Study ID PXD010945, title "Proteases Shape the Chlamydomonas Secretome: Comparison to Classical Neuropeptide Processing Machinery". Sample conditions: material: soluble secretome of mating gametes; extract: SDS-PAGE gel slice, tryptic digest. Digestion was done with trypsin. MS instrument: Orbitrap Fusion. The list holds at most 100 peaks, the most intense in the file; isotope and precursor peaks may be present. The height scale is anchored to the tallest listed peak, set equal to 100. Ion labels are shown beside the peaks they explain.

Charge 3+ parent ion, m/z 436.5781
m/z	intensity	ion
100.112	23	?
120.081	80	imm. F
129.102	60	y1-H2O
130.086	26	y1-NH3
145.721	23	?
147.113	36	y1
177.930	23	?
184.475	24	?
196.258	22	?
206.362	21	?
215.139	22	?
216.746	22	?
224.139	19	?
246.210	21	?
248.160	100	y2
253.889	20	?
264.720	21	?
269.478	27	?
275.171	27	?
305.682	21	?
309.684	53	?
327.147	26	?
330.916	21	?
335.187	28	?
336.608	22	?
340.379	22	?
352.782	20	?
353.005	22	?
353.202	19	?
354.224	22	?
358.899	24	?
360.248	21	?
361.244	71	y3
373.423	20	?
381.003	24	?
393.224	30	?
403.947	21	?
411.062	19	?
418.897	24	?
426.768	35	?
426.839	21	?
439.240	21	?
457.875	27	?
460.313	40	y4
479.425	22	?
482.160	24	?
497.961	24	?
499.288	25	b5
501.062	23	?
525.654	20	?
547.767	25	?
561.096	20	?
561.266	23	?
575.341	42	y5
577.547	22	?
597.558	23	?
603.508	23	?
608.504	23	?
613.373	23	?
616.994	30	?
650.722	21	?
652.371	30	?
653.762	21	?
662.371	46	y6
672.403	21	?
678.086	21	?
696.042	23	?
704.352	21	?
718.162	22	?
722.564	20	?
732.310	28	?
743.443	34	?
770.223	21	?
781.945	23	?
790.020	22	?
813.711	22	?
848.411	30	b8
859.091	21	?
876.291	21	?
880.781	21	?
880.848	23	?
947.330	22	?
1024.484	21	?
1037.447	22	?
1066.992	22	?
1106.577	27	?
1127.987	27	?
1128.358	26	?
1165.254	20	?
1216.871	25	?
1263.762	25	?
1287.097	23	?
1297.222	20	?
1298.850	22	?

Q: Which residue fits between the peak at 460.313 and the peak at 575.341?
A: A gap of 115.028 fits aspartate (D), residue mass 115.027.

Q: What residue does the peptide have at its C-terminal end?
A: Lysine [K].

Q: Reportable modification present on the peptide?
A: No modification to report.

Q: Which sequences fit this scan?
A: LKAEGFSDVITK
Confidence: 0.99